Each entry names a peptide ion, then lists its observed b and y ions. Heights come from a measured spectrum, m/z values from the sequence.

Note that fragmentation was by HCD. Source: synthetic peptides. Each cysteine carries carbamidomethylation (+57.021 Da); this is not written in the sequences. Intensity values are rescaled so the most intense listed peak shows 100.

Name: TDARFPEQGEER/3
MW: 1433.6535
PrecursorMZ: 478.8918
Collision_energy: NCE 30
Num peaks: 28
175.119 12 y1
217.082 18 b2
222.614 1 b4++
245.616 1 y4++
288.119 1 b3
296.148 3 b5++
304.162 22 y2
309.646 1 y5++
344.674 5 b6++
409.196 4 b7++
422.693 4 y7++
433.204 4 y3
444.220 7 b4
490.226 45 y4
496.228 1 y8++
501.736 1 b9++
574.278 10 y9++
591.289 21 b5
609.797 100 y10++
618.284 31 y5
667.310 58 y11++
688.341 2 b6
747.327 8 y6
817.384 14 b7
844.380 8 y7
945.442 1 b8
991.448 3 y8
1002.464 1 b9

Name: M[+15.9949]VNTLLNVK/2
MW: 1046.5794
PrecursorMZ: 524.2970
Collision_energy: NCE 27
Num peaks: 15
147.113 10 y1
246.181 8 y2
247.111 39 b2
293.700 1 y5++
360.224 19 y3
361.154 9 b3
401.245 1 y7++
450.779 1 y8++
462.202 5 b4
473.308 25 y4
575.286 2 b5
586.392 16 y5
687.440 23 y6
801.483 100 y7
900.551 11 y8

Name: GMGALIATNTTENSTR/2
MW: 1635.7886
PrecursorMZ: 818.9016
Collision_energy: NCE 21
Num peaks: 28
175.119 3 y1
246.091 4 b3
276.167 4 y2
317.128 15 b4
363.199 5 y3
430.212 41 b5
477.242 9 y4
543.296 48 b6
604.299 4 y11++
606.284 6 y5
614.333 23 b7
660.841 9 y12++
707.332 11 y6
715.381 11 b8
724.871 5 y14++
790.391 1 y15++
808.380 15 y7
829.424 4 b9
922.422 30 y8
930.471 3 b10
1023.470 52 y9
1031.519 2 b11
1094.507 100 y10
1160.562 3 b12
1207.591 43 y11
1274.604 1 b13
1320.675 8 y12
1361.637 1 b14

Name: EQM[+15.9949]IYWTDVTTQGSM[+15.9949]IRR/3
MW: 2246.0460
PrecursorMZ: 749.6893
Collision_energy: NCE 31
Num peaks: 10
175.119 15 y1
258.108 16 b2
405.144 16 b3
582.811 26 y10++
640.325 8 y11++
690.849 37 y12++
783.888 73 y13++
865.420 100 y14++
921.962 33 y15++
995.480 17 y16++

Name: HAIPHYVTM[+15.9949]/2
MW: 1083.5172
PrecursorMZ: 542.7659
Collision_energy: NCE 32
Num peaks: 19
166.053 61 y1
209.103 53 b2
267.101 100 y2
278.653 98 b5++
322.187 42 b3
360.185 91 b6++
366.169 8 y3
409.719 30 b7++
419.240 10 b4
460.243 14 b8++
529.233 5 y4
556.299 60 b5
666.292 8 y5
719.362 22 b6
763.344 26 y6
818.431 18 b7
876.428 13 y7
919.478 3 b8
947.466 9 y8

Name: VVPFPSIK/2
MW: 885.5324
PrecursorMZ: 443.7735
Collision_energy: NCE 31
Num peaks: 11
147.113 5 y1
199.144 20 b2
222.644 1 y4++
260.197 6 y2
344.705 60 y6++
347.229 4 y3
394.239 1 y7++
444.282 100 y4
591.350 18 y5
688.403 77 y6
787.471 1 y7

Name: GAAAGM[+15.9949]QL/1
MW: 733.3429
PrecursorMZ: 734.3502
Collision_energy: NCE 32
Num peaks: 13
129.066 8 b2
132.102 1 y1
200.103 65 b3
260.160 100 y2
271.140 19 b4
328.162 37 b5
407.196 57 y3
464.217 27 y4
475.197 64 b6
535.254 24 y5
603.255 21 b7
606.292 22 y6
677.329 2 y7

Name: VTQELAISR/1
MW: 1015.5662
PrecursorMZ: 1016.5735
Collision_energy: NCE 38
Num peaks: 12
175.119 90 y1
201.123 19 b2
262.151 30 y2
329.182 25 b3
375.235 18 y3
446.272 23 y4
458.225 100 b4
559.356 60 y5
571.309 30 b5
642.346 23 b6
688.399 8 y6
816.457 13 y7

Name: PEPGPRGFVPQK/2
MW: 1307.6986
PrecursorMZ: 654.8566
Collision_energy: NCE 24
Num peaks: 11
147.113 4 y1
227.103 12 b2
372.224 31 y3
469.248 1 b9++
517.775 3 b10++
541.809 100 y10++
581.804 8 b11++
606.330 5 y11++
937.489 36 b9
1082.611 15 y10
1162.600 6 b11

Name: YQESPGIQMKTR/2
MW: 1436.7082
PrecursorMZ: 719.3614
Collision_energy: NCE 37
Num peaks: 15
175.119 16 y1
276.167 9 y2
292.129 50 b2
404.262 10 y3
421.172 11 b3
465.763 17 y8++
508.204 2 b4
509.279 7 y9++
535.302 10 y4
663.361 23 y5
776.445 3 y6
833.466 15 y7
930.519 100 y8
1017.551 49 y9
1146.594 56 y10